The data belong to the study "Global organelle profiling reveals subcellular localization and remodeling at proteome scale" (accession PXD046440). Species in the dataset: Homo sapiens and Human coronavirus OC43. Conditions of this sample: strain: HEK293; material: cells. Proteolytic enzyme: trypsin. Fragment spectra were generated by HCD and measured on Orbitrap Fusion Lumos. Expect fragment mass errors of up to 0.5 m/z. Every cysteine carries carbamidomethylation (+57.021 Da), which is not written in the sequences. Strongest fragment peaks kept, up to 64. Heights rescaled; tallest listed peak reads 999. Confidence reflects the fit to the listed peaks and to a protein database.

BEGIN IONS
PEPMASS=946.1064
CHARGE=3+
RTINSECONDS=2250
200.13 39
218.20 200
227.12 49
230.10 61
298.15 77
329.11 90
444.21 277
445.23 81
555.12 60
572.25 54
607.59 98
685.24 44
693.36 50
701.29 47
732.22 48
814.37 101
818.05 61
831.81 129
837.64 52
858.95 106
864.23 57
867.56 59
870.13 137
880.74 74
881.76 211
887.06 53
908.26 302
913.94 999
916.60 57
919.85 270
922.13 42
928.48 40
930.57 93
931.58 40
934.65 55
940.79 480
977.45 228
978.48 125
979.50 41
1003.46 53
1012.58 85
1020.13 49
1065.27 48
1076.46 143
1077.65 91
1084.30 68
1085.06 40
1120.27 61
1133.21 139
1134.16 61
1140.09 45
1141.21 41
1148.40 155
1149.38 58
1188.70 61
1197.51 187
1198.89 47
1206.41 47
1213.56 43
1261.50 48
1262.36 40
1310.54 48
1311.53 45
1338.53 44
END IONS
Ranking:
1) NDVLSRS(+79.97)NVCINGNHVYLEQPEAK (60%)
2) NDVLS(+79.97)RSNVCINGNHVYLEQPEAK (35%)
Taxon: Homo sapiens; Neutral mass: 2835.297 Da
Assignments (first sequence): 200.13 -> y2-H2O+, 218.20 -> y2+, 230.10 -> b2+, 329.11 -> b3+, 444.21 -> y4+, 445.23 -> y4+ iso1, 572.25 -> y5+, 607.59 -> y10++, 685.24 -> b6+, 701.29 -> y6+, 814.37 -> y7+, 831.81 -> b15-H3PO4++, 870.13 -> y22+++, 881.76 -> b16-H3PO4++, 908.26 -> y23+++, 913.94 -> prec-H3PO4+++, 930.57 -> b16++, 977.45 -> y8+, 978.48 -> y8+ iso1, 1076.46 -> y9+ or y18++, 1133.21 -> b19++, 1148.40 -> b20-H3PO4++, 1197.51 -> a10+ or b20++, 1213.56 -> y10+, 1338.53 -> b11+